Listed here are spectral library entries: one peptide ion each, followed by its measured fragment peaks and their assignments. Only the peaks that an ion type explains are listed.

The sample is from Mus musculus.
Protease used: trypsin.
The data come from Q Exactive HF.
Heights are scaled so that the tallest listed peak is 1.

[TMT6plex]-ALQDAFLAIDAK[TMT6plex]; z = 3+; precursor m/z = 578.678
> 120.081/0.88 <imm. F>
> 157.134/0.17 <internal LA-CO>
> 185.129/0.03 <internal LA>
> 230.170/0.56 <tag ion>
> 273.212/0.06 <a1>
> 300.155/0.03 <internal AID>
> 301.207/0.14 <b1>
> 376.276/0.47 <y1>
> 414.292/0.16 <b2>
> 447.313/0.58 <y2>
> 542.350/0.06 <b3>
> 562.340/0.53 <y3>
> 657.377/1.00 <b4>
> 675.424/0.11 <y4>
> 700.420/0.05 <a5>
> 728.414/0.93 <b5>
> 746.462/0.18 <y5>
> 847.488/0.20 <a6>
> 875.482/0.53 <b6>
> 988.567/0.04 <b7>
Posterior probability: 99%

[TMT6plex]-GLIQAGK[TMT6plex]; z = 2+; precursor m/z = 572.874
> 230.170/1.00 <tag ion>
> 242.150/0.05 <internal IQ>
> 259.197/0.05 <a1>
> 287.191/0.21 <b1>
> 372.280/0.19 <a2>
> 376.275/0.30 <y1>
> 400.275/0.29 <b2>
> 433.297/0.15 <y2>
> 485.365/0.07 <a3>
> 504.334/0.26 <y3>
> 513.360/0.15 <b3>
> 615.367/0.05 <y4-NH3>
> 632.393/0.10 <y4>
> 641.418/0.15 <b4>
> 712.455/0.04 <b5>
> 745.475/0.07 <y5>
> 858.562/0.04 <y6>
Posterior probability: 99%

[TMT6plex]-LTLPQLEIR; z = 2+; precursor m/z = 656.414
> 158.092/0.10 <y1-NH3>
> 175.119/0.25 <y1>
> 230.170/1.00 <tag ion>
> 271.176/0.11 <y2-NH3>
> 288.203/0.41 <y2>
> 315.259/0.15 <a1>
> 339.202/0.05 <internal LPQ>
> 343.254/0.24 <b1>
> 444.302/0.27 <b2>
> 468.245/0.15 <internal PQLE>
> 557.385/0.40 <b3>
> 754.502/0.04 <a5>
> 755.440/0.16 <y6>
> 782.497/0.16 <b5>
> 895.579/0.04 <b6>
> 969.576/0.05 <y8>
Posterior probability: 99%

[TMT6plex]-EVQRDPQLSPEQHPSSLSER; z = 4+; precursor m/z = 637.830
> 157.097/0.14 <internal SP-CO>
> 158.093/0.11 <y1-NH3>
> 175.119/0.39 <y1>
> 185.092/0.11 <internal SP>
> 199.108/0.11 <internal PE-CO>
> 226.119/0.17 <internal PQ>
> 227.103/0.16 <internal PE>
> 230.170/0.42 <tag ion>
> 235.119/0.12 <internal HP>
> 254.114/0.13 <internal PSS-H2O>
> 272.124/0.14 <internal PSS>
> 331.218/0.09 <a1>
> 355.161/0.15 <internal PEQ>
> 359.213/0.21 <b1>
> 391.193/0.10 <y3>
> 429.238/0.31 <b5++>
> 458.281/0.10 <b2>
> 541.793/0.25 <b7++>
> 586.341/0.09 <b3>
> 591.309/0.21 <y5>
> 598.336/0.22 <b8++>
> 632.846/0.15 <b9-H2O++>
> 641.851/0.27 <b9++>
> 678.342/0.49 <y6>
> 754.900/0.31 <b11++>
> 757.384/0.11 <y7-H2O>
> 758.365/0.11 <y7-NH3>
> 775.395/1.00 <y7>
> 818.930/0.12 <b12++>
> 819.430/0.17 <b12++ isotope>
> 840.441/0.17 <b5-NH3>
> 857.468/0.20 <b5>
Posterior probability: 99%

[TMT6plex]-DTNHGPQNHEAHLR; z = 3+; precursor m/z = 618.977
> 155.081/0.09 <internal GP>
> 158.092/0.20 <y1-NH3>
> 175.119/0.87 <y1>
> 209.103/0.21 <internal AH>
> 226.119/0.09 <internal PQ>
> 230.170/0.83 <tag ion>
> 288.203/0.17 <y2>
> 345.197/0.29 <b1>
> 349.177/0.09 <b4++>
> 377.687/0.09 <b5++>
> 425.261/0.09 <y3>
> 446.245/0.22 <b2>
> 496.300/0.35 <y4>
> 532.292/0.41 <a3>
> 560.288/1.00 <b3>
> 625.342/0.22 <y5>
> 669.352/0.34 <a4>
> 697.346/0.10 <b4>
> 754.366/0.09 <b5>
> 762.399/0.22 <y6>
> 876.442/0.16 <y7>
> 1101.553/0.07 <y9>
> 1158.574/0.07 <y10>
Posterior probability: 99%